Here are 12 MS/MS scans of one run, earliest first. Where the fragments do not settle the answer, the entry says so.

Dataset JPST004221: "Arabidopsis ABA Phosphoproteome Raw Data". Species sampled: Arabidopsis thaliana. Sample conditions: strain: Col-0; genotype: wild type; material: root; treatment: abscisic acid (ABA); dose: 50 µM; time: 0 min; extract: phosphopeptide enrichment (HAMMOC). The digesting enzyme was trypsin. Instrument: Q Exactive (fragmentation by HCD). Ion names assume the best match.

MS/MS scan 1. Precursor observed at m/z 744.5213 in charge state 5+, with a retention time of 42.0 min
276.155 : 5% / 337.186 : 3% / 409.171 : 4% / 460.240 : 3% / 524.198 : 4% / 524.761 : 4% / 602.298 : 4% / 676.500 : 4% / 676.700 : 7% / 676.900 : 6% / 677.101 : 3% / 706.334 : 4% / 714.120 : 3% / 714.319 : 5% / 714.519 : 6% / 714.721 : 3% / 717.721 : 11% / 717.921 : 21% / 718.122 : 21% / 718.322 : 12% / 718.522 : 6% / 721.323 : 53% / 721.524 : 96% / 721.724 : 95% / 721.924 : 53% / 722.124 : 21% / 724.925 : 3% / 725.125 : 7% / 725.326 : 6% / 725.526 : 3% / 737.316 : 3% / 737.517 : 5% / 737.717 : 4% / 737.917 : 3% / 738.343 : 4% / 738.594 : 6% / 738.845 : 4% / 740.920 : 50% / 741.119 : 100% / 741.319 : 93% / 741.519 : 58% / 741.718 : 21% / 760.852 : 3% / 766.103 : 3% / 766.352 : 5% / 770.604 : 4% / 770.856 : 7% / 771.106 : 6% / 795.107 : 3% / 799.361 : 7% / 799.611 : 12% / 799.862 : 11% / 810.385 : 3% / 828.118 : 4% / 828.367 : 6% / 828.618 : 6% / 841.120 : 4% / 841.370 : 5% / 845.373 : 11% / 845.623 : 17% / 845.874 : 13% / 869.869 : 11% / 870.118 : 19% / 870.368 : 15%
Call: unidentified
Neutral mass: 3717.570 Da

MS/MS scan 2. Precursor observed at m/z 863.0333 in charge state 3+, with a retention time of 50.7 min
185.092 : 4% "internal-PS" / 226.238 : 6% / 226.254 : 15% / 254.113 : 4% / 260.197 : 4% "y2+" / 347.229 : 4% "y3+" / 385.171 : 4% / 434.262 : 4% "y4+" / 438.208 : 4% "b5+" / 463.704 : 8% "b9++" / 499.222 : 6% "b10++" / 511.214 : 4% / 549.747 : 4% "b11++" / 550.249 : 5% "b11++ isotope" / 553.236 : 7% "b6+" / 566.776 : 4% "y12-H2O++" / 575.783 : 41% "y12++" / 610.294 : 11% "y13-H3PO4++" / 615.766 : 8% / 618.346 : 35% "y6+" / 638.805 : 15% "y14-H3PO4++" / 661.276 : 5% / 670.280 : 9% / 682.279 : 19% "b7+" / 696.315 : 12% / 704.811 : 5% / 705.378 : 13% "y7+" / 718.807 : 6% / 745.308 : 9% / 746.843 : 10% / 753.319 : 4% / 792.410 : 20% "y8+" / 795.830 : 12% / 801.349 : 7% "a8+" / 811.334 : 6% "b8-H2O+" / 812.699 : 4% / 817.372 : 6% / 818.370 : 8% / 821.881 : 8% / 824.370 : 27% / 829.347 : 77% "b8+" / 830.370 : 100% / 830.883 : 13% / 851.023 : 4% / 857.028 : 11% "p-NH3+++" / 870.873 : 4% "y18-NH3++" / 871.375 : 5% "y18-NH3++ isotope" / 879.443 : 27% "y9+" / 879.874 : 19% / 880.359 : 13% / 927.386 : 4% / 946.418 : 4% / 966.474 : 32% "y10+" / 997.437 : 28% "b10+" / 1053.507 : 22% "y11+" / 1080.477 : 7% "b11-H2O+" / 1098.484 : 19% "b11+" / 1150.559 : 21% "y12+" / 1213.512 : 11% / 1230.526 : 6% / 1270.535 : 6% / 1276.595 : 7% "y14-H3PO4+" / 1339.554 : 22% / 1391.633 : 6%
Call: AGATHDEFPATNGS(ph)PSSSSSPSSSIK as its M+1 isotope (confidence 0.90)
Explained intensity: 56% | Backbone bonds with an ion: 17 of 25 | Neutral mass: 2586.078 Da (M+1 peak)

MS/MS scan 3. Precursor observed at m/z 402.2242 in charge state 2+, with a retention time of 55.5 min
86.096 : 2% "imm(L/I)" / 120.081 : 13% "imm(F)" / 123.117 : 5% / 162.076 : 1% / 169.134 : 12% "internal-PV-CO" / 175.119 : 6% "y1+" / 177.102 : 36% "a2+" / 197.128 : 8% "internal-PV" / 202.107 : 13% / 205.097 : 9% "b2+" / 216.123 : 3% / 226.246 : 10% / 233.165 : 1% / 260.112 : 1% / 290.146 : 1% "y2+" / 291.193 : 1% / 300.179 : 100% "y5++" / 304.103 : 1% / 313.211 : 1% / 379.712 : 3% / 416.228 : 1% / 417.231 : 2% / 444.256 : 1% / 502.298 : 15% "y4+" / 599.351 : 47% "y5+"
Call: GFPVIDR (confidence 0.65)
Neutral mass: 802.434 Da

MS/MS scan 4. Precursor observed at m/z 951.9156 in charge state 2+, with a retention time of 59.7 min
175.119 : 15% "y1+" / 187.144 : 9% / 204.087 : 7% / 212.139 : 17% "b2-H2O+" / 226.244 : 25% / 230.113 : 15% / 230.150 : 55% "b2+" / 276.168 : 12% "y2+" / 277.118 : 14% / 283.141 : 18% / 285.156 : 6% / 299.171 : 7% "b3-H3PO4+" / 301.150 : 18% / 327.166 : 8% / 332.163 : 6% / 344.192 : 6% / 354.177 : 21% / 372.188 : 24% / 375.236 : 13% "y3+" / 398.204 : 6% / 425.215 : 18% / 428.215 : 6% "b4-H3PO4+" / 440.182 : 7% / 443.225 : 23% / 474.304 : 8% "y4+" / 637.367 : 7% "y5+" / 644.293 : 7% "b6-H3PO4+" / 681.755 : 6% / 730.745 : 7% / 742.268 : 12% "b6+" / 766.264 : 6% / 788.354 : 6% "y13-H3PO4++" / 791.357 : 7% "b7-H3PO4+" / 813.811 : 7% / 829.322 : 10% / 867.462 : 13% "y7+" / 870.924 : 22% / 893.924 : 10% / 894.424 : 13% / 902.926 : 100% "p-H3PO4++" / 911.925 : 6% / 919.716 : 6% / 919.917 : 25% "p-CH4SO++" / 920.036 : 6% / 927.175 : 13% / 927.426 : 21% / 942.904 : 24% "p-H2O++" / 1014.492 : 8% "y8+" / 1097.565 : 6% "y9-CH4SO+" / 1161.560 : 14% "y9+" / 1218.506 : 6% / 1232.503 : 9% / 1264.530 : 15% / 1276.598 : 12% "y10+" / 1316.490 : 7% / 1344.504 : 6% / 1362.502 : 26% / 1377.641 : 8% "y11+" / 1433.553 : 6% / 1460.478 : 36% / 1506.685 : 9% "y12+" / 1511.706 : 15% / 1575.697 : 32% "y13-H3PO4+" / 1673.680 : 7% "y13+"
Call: TKS(ph)ETDFM(ox)TEYVVTR (confidence 0.99)
Explained intensity: 47% | Backbone bonds with an ion: 12 of 14 | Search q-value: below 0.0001 | Neutral mass: 1901.817 Da

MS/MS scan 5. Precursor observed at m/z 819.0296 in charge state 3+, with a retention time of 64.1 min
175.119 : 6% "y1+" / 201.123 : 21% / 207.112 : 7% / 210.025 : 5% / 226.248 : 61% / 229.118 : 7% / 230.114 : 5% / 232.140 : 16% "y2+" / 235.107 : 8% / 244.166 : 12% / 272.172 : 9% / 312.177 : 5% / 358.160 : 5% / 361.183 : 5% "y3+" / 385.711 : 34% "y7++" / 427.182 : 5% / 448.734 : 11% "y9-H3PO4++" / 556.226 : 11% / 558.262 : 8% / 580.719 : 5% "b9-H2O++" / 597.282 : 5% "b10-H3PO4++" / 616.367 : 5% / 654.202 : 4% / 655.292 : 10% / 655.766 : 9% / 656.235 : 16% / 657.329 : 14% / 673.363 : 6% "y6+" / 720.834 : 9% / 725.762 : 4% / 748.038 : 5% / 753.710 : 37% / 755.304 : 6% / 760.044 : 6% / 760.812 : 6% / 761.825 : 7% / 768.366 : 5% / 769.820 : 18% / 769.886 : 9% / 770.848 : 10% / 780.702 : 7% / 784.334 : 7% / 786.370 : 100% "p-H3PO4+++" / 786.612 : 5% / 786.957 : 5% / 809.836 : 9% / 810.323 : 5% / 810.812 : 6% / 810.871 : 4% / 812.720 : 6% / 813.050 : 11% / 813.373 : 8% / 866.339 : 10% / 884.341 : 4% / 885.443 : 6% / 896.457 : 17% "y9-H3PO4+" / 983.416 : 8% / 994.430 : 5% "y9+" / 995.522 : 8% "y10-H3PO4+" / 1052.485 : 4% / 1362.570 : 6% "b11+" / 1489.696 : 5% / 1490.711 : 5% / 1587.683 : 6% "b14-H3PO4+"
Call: FFRQESTDS(ph)LAVGS(ph)PPKSEGR (confidence 0.50); or FFRQES(ph)TDSLAVGS(ph)PPKSEGR (confidence 0.25); or FFRQEST(ph)DSLAVGS(ph)PPKSEGR (confidence 0.15)
Positional isomers that this scan does not fully resolve.
Neutral mass: 2454.067 Da

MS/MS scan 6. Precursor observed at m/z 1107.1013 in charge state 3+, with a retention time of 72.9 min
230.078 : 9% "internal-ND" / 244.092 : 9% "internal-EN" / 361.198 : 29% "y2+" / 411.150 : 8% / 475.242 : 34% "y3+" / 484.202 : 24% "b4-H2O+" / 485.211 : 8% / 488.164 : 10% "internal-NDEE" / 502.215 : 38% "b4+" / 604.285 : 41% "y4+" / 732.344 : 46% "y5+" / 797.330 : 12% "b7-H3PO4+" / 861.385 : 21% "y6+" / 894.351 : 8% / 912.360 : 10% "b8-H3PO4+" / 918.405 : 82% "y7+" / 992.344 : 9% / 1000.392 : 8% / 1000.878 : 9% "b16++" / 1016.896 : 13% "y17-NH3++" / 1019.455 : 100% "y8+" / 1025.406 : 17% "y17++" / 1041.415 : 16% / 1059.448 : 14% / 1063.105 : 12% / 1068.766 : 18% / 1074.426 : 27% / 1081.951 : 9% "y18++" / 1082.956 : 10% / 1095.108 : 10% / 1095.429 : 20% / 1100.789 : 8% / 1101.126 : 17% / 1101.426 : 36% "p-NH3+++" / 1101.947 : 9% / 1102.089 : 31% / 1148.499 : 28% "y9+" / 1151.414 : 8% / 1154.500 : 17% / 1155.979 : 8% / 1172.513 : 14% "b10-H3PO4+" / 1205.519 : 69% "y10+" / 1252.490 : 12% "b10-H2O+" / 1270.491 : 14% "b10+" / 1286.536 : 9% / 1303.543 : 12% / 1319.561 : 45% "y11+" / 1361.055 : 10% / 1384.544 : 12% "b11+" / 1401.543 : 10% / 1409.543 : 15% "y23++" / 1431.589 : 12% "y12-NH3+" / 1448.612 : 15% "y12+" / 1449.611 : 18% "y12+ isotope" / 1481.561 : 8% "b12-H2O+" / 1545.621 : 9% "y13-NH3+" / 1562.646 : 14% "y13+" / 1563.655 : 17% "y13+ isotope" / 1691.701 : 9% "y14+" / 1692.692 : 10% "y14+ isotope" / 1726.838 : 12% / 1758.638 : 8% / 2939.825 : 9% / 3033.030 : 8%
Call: EDKEPS(ph)EDFLNDEENENGETGEQENWR (confidence 0.99)
Explained intensity: 72% | Backbone bonds with an ion: 17 of 26 | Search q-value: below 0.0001 | Neutral mass: 3318.282 Da

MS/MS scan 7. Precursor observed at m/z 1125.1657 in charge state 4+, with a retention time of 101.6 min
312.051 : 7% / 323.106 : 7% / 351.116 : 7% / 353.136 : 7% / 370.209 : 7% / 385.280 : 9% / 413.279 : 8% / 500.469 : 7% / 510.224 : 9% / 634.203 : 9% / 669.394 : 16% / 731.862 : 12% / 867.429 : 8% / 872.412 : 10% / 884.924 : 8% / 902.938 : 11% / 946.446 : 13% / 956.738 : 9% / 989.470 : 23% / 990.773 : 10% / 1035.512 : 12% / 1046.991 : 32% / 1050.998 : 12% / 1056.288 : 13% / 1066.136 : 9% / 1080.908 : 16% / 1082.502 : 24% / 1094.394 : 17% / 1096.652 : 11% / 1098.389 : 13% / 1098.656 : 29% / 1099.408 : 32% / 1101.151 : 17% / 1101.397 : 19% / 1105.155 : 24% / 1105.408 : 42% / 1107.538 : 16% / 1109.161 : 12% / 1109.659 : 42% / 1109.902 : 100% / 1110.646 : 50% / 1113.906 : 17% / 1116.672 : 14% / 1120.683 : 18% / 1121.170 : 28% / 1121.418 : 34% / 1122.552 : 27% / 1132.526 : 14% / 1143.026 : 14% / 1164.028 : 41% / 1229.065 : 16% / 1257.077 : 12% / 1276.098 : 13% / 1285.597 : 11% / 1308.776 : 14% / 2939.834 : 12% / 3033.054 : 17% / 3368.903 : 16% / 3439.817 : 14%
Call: no reliable match
Neutral mass: 4496.634 Da

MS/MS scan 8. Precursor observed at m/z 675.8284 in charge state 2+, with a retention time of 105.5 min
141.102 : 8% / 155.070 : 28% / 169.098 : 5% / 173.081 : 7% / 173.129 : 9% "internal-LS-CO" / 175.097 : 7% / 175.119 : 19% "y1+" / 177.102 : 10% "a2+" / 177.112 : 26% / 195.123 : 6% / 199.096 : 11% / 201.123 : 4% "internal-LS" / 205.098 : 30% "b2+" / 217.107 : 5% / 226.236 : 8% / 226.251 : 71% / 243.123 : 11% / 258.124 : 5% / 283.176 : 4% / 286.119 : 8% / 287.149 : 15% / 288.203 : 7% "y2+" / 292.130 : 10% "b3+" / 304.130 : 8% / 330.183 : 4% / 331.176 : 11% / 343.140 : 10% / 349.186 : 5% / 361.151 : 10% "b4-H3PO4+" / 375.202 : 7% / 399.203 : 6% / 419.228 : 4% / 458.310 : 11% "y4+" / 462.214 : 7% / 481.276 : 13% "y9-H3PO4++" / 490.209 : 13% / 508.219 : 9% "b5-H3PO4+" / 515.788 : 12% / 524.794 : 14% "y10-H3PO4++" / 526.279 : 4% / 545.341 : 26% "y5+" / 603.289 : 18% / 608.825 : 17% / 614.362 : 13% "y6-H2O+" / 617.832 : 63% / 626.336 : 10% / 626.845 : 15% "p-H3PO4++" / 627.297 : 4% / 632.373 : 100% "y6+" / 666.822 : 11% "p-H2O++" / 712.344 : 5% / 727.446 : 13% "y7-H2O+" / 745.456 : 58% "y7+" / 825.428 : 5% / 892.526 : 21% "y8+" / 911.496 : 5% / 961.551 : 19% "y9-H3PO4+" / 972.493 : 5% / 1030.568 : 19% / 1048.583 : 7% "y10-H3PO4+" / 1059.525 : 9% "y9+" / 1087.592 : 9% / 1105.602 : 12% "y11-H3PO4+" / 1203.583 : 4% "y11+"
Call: FGSS(ph)FLSSGLIR (confidence 0.85); or FGSSFLS(ph)SGLIR (confidence 0.10)
Positional isomers that this scan does not fully resolve.
Explained intensity: 49% | Backbone bonds with an ion: 10 of 11 | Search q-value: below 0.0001 | Neutral mass: 1349.642 Da

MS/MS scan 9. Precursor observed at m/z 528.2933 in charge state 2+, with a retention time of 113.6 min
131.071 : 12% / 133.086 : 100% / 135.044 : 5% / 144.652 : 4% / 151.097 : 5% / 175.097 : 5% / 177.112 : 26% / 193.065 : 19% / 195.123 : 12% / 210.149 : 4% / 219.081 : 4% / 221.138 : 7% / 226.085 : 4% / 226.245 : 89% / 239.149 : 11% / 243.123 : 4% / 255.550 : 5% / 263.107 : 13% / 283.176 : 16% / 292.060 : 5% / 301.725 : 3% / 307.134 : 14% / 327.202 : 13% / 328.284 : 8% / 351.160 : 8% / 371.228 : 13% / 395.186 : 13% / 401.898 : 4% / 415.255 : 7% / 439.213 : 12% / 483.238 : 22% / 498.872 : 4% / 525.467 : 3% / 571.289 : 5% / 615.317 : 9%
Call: no confident match
Neutral mass: 1054.572 Da

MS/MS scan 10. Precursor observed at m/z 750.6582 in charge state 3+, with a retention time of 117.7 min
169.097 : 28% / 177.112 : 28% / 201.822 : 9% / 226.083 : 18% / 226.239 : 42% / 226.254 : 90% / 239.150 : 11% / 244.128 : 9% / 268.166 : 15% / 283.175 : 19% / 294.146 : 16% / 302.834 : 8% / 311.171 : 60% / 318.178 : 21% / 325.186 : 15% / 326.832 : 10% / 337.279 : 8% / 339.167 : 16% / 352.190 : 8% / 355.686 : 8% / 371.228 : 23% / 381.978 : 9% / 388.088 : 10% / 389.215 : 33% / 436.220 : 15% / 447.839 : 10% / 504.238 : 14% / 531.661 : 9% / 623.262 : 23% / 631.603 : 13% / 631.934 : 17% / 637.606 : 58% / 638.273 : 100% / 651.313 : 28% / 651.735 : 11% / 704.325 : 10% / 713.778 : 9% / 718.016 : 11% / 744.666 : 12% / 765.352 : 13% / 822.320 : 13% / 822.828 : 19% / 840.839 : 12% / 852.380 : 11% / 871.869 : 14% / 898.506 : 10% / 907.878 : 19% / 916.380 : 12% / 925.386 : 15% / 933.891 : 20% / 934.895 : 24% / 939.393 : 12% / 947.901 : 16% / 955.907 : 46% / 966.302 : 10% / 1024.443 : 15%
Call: no peptide assigned
Neutral mass: 2248.953 Da

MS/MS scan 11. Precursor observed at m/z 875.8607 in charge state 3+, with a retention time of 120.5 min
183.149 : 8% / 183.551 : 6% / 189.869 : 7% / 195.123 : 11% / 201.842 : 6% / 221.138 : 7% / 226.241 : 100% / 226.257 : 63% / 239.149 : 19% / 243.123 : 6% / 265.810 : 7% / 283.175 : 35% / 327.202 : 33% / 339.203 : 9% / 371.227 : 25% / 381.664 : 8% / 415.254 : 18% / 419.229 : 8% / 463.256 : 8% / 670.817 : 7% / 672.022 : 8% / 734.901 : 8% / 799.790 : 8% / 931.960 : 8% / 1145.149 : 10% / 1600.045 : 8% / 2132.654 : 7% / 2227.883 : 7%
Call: no confident match
Neutral mass: 2624.560 Da

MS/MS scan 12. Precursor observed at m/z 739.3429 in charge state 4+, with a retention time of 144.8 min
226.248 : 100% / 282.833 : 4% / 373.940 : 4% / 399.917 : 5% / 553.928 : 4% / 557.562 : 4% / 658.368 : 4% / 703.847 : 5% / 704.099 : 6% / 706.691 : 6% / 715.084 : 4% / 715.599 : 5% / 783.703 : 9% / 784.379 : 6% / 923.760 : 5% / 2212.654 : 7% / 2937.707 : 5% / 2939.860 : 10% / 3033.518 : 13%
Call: no confident match
Neutral mass: 2953.342 Da